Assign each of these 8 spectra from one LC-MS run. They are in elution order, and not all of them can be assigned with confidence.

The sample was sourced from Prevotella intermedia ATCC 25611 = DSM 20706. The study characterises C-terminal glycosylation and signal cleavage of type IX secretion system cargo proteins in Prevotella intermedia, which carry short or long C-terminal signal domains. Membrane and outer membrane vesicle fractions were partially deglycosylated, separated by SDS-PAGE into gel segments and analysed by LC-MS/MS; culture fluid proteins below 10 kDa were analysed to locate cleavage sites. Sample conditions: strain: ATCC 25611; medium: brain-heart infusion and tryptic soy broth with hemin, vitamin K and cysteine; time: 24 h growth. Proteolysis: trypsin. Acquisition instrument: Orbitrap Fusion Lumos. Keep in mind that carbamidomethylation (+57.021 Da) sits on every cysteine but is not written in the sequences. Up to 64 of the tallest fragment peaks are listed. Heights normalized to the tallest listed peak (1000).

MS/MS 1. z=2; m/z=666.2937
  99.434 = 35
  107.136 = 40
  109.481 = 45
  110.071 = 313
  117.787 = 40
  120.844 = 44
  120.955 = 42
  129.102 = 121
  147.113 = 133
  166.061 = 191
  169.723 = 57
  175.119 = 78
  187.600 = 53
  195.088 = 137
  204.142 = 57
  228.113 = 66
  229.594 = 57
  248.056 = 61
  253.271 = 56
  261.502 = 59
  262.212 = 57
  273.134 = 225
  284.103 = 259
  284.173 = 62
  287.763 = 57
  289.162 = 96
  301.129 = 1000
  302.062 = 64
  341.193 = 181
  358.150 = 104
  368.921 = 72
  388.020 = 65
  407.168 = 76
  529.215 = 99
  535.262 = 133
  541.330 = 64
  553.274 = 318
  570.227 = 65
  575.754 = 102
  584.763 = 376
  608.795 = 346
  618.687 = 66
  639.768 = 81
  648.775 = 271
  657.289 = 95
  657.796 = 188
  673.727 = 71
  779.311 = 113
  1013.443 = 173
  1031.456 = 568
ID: YHGGNYSPN[+0.9840]GHK [0.98]
Formula: C58H78N18O19
Monoisotopic mass: 1330.5691 Da
Mass error: +2.8 ppm
Neutral mass: 1330.573 Da
Peaks accounted for:
ion	m/z
y1	147.113
y2	284.173
y3	341.193
y5	553.274
y10	1031.456
y11^2+	584.763
b2	301.129
b3	358.150
b5	529.215
b7	779.311
y1-H2O	129.102
y10-H2O	1013.443
y11-H2O^2+	575.754
a2	273.134
p-H2O^2+	657.289
internal HG	195.088
internal PN[+0.9840]GH	407.168
immonium H	110.071

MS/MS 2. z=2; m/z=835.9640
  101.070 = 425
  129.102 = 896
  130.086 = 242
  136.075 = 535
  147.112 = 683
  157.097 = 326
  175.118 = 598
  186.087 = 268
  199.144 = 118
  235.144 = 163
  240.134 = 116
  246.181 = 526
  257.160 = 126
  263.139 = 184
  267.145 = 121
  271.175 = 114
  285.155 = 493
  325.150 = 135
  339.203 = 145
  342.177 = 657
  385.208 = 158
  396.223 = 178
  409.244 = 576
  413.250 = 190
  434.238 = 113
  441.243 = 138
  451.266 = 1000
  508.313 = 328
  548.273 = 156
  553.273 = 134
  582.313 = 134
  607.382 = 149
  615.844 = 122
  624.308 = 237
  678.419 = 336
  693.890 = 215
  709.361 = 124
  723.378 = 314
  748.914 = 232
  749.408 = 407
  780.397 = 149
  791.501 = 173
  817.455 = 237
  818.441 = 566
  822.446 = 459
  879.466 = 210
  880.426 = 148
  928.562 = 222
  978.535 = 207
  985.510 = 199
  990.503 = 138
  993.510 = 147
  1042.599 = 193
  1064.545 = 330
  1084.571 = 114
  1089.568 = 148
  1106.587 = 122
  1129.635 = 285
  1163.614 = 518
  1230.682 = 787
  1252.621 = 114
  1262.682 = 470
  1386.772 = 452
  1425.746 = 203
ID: GVQGVTSNHLAVVYVK [0.75]
Neutral mass: 1669.913 Da
Peaks accounted for:
ion	m/z
y1	147.112
y2	246.181
y3	409.244
y4	508.313
y5	607.382
y6	678.419
y7	791.501
y8	928.562
y9	1042.599
y10	1129.635
y11	1230.682
y11^2+	615.844
y13	1386.772
y13^2+	693.890
b2	157.097
b3	285.155
b4	342.177
b5	441.243
b9	880.426
b10	993.510
b11	1064.545
b12	1163.614
b12^2+	582.313
b13	1262.682
b14	1425.746
y1-NH3	130.086
y14-H2O^2+	748.914
y14-NH3^2+	749.408
b3-H2O	267.145
b4-NH3	325.150
a2	129.102
a3	257.160
a5	413.250
internal QG	186.087
internal VV	199.144
internal VY-CO	235.144
internal VY	263.139
immonium Q	101.070
immonium Y	136.075

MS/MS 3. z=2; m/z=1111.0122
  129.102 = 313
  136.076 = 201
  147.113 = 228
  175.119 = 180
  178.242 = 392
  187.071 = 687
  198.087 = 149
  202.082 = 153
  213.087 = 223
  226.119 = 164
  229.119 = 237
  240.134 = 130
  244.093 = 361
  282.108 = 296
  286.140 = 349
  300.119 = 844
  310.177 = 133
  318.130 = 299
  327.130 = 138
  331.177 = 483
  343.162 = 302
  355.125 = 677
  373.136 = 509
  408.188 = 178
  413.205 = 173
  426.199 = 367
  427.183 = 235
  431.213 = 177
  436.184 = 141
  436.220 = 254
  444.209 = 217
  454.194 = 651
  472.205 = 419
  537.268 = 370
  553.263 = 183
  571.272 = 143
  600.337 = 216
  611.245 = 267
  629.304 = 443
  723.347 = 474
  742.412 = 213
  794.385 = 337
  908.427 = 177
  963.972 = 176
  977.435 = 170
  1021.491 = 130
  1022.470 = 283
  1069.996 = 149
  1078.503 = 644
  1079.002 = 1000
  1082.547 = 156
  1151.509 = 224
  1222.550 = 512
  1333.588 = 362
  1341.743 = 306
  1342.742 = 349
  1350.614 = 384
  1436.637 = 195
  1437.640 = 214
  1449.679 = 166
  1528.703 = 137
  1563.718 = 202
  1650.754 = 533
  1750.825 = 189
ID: EGGEVVSNVQAENNAWTSW[+15.9949]K [0.75]
Neutral mass: 2220.010 Da
Peaks accounted for:
ion	m/z
y1	147.113
y3	436.220
y4	537.268
y5	723.347
y6	794.385
y7	908.427
y8	1022.470
y9	1151.509
y10	1222.550
y11	1350.614
y12	1449.679
y13	1563.718
y14	1650.754
b2	187.071
b3	244.093
b4	373.136
b5	472.205
b6	571.272
y1-H2O	129.102
y2-H2O	331.177
y11-NH3	1333.588
b4-H2O	355.125
b5-H2O	454.194
b6-H2O	553.263
a5	444.209
internal SN	202.082
internal EV	229.119
internal GEV	286.140
internal GGEV	343.162

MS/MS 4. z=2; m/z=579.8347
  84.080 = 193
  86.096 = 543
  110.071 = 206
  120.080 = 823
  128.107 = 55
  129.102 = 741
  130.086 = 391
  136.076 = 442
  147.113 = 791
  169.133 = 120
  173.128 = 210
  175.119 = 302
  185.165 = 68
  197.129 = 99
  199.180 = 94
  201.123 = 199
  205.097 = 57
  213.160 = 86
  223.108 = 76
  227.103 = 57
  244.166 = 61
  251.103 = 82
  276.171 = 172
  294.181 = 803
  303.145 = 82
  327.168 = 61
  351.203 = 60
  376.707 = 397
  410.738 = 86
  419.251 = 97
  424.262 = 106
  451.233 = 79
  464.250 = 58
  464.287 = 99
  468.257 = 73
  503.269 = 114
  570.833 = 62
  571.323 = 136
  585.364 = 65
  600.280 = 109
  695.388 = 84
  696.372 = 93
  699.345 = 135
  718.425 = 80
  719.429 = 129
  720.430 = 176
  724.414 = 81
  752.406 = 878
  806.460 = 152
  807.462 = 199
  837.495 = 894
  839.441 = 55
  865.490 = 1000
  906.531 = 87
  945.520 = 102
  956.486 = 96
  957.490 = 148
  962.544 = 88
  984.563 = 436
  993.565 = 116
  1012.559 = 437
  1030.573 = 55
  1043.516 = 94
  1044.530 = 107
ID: [+26.0157]-VADRLNGIFK [0.85]
Monoisotopic mass: 1157.6557 Da
Mass error: -0.7 ppm
Neutral mass: 1157.655 Da
Peaks accounted for:
ion	m/z
y1	147.113
y2	294.181
y4	464.287
y7^2+	424.262
y8	962.544
b2	197.129
b4	468.257
b6	695.388
b7	752.406
b7^2+	376.707
b8	865.490
b9	1012.559
y1-H2O	129.102
y1-NH3	130.086
y2-H2O	276.171
y8-NH3	945.520
b4-NH3	451.233
a2	169.133
a7	724.414
a8	837.495
a9	984.563
p-H2O^2+	570.833
p-NH3^2+	571.323
immonium K-NH3	84.080
immonium L/I	86.096
immonium F	120.080

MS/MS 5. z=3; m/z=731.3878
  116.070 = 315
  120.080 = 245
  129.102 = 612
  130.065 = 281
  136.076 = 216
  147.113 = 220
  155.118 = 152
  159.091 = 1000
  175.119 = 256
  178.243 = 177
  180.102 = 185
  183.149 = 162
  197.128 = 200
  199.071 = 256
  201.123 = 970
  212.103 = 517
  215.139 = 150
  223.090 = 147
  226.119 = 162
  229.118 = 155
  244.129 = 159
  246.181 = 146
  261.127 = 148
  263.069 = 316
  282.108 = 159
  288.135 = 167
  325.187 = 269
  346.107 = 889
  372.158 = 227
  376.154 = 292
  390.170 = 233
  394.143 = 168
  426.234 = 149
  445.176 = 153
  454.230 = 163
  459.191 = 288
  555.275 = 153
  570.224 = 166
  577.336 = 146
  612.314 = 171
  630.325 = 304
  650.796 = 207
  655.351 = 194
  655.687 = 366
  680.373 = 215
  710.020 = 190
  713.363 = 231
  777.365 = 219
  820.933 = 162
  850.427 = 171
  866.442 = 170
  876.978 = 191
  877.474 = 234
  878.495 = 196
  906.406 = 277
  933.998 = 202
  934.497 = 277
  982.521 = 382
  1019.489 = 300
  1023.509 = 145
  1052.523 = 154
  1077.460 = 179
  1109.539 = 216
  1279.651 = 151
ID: DLPNIEE[+14.0157]VDKFFKEDIVK [0.15]; alternatively DLPNIE[+14.0157]EVDKFFKEDIVK [0.15]
Too few site-determining ions to place the modification firmly.
Neutral mass: 2191.142 Da
Peaks accounted for for the first candidate:
ion	m/z
y1	147.113
y2	246.181
y7	878.495
y9^2+	577.336
y14^2+	876.978
y15^2+	933.998
y16^2+	982.521
y16^3+	655.351
b2	229.118
b17^2+	1023.509
y1-H2O	129.102
a2	201.123
immonium F	120.080
y16^3+ M+1	655.687
y14^2+ M+1	877.474
y15^2+ M+1	934.497

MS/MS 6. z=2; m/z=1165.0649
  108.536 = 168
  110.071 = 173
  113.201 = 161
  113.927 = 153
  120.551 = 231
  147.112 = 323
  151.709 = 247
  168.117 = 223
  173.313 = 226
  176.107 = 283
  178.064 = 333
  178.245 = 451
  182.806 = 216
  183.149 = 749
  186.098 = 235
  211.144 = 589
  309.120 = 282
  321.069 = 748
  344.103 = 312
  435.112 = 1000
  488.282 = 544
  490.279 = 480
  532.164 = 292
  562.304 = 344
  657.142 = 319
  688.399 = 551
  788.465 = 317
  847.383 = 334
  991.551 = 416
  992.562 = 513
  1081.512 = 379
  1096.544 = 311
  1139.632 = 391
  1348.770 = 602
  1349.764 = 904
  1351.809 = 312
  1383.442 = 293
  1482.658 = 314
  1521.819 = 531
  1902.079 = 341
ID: CCNPIYGDPIFGFVTVNGGIK via the M+1 peak [0.90]
Formula: C105H158N26O30S2
Monoisotopic mass: 2327.1079 Da
Neutral mass: 2328.115 Da (M+1 peak)
Peaks accounted for:
ion	m/z
y1	147.112
y5	488.282
y7	688.399
y10	991.551
y13	1348.770
b2	321.069
b3	435.112
b4	532.164
internal PIFGF	562.304
y10 M+1	992.562
y13 M+1	1349.764

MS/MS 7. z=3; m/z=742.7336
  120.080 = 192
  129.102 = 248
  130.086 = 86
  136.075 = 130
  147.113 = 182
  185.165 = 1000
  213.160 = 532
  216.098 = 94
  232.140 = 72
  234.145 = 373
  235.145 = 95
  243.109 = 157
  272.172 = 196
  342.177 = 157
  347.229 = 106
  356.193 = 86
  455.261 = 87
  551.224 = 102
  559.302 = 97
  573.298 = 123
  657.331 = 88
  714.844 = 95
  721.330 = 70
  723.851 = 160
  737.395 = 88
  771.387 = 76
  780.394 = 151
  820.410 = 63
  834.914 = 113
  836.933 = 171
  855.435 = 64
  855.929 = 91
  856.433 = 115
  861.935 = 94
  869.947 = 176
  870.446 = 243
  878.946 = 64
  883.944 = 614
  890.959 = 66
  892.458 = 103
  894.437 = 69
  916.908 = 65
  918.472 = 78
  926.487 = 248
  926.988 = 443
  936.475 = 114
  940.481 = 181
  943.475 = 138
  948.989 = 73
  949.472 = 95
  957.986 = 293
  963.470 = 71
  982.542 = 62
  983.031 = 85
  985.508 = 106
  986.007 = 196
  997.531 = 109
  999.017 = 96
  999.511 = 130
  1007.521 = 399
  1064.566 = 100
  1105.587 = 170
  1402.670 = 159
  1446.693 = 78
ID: VIVNQIIPTEVGFFNGIISK + a calcium ion in place of two protons (+37.947 Da) (site open) [0.40]
Neutral mass: 2225.179 Da
Peaks accounted for:
ion	m/z
y1	147.113
y2	234.145
y3	347.229
y9	982.542
y13	1446.693
y13^2+	723.851
y14^2+	780.394
y15^2+	836.933
y17^2+	957.986
y18^2+	1007.521
b2	213.160
y1-H2O	129.102
y1-NH3	130.086
y13-H2O^2+	714.844
y14-H2O^2+	771.387
y16-NH3^2+	892.458
y17-H2O^2+	948.989
y17-NH3^2+	949.472
a2	185.165
internal NQ	243.109
internal VNQ	342.177
internal NQI	356.193
internal IVNQ	455.261
immonium F	120.080

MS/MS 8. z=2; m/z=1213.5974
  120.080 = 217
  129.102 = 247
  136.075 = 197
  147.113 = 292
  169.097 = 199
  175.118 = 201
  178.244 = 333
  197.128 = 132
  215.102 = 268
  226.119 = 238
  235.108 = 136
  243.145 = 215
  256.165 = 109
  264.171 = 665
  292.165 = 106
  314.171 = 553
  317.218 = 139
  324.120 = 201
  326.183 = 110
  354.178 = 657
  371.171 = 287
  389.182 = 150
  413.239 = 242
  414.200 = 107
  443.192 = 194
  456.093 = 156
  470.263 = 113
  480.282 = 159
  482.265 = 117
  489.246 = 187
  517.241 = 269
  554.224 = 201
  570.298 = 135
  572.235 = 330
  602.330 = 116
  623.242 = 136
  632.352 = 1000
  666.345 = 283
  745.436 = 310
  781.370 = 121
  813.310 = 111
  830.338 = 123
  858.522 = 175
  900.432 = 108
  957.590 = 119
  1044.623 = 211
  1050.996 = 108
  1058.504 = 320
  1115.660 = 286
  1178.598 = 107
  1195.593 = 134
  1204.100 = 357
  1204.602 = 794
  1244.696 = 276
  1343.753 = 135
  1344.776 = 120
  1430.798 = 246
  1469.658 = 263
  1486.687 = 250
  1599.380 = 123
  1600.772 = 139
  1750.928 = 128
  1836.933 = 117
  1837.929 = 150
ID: Q[+0.9840]PDFTSGDFSVEASVIIPVFNR [0.80]; alternatively QPDFTSGDFSVEASVIIPVFNR via the M+1 peak [0.10]
The 1 Da shift has two readings: isotope or deamidation.
Neutral mass: 2425.180 Da
Peaks accounted for for the first candidate:
ion	m/z
y1	175.118
y5	632.352
y6	745.436
y7	858.522
y8	957.590
y9	1044.623
y10	1115.660
y11	1244.696
y12	1343.753
y13	1430.798
y17	1836.933
b3-H2O	324.120
b5-H2O	572.235
p-H2O^2+	1204.602
immonium F	120.080
y17 M+1	1837.929